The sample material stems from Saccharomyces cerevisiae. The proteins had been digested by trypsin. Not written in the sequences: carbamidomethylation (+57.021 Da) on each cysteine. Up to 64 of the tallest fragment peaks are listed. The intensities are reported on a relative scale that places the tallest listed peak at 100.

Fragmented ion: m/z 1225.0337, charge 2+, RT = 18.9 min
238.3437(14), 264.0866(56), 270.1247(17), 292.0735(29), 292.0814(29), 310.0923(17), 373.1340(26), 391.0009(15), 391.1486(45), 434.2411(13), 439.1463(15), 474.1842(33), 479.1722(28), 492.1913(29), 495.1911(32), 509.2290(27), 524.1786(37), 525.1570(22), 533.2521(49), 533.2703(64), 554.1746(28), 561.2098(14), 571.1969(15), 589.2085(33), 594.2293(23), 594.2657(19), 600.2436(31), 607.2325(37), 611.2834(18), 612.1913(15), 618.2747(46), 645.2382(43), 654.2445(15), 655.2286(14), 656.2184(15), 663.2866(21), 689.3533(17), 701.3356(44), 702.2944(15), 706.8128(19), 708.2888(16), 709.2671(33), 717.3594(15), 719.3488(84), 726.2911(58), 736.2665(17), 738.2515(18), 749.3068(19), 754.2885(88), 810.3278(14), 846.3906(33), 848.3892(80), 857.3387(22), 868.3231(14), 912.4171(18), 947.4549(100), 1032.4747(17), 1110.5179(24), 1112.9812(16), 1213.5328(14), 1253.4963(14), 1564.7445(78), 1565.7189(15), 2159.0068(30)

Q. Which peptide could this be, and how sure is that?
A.
#1 CMVTDFMPEDIYVEWTNNGK, confident

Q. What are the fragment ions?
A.
ion	m/z
a2	264.0866
b2	292.0814
b3-H2O	373.1340
b3	391.1486
b4-H2O	474.1842
b4	492.1913
internal TDFM	495.1911
y5	533.2703
b5-H2O	589.2085
b5	607.2325
internal PEDIY	618.2747
y6-H2O	701.3356
y6	719.3488
b6-H2O	736.2665
b6	754.2885
y7	848.3892
y8	947.4549
y9	1110.5179
y13	1564.7445

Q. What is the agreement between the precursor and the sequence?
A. The mass error is +3.8 ppm, as the calculated m/z is 1225.0291.

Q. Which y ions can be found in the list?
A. y5, y6, y7, y8, y9 and y13.

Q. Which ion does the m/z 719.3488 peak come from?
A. The ion y6 gives the peak at m/z 719.3488; it corresponds to the last 6 residues (WTNNGK), charge 1+.